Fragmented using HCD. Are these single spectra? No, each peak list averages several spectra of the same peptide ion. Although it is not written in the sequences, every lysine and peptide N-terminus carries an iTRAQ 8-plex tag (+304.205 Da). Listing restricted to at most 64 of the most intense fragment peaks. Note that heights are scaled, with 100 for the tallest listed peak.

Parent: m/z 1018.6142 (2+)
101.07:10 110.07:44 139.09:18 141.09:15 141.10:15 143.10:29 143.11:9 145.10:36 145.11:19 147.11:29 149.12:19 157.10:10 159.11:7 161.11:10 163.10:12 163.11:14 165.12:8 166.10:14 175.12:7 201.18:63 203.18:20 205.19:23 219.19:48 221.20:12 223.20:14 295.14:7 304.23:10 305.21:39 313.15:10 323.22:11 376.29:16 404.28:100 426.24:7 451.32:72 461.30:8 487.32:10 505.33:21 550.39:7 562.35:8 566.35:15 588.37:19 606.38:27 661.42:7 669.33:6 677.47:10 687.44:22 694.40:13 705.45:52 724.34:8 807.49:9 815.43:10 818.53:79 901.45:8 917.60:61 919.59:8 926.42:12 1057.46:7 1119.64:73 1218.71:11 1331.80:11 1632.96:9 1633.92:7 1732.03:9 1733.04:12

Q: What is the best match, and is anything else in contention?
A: VTTVLVPSQLQDK
How sure: 0.99
Competing matches: none close

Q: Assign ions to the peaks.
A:
- 101.07: Q immonium
- 295.14: PSQ-H2O internal
- 305.21: tag ion
- 313.15: PSQ internal
- 376.29: a1+
- 404.28: b1+
- 426.24: PSQL internal
- 451.32: y1+
- 487.32: b2-H2O+
- 505.33: b2+
- 566.35: y2+
- 588.37: b3-H2O+
- 606.38: b3+
- 669.33: PSQLQD internal
- 687.44: b4-H2O+
- 694.40: y3+
- 705.45: b4+
- 807.49: y4+
- 818.53: b5+
- 917.60: b6+
- 1119.64: y7+
- 1218.71: y8+
- 1331.80: y9+
- 1632.96: y12+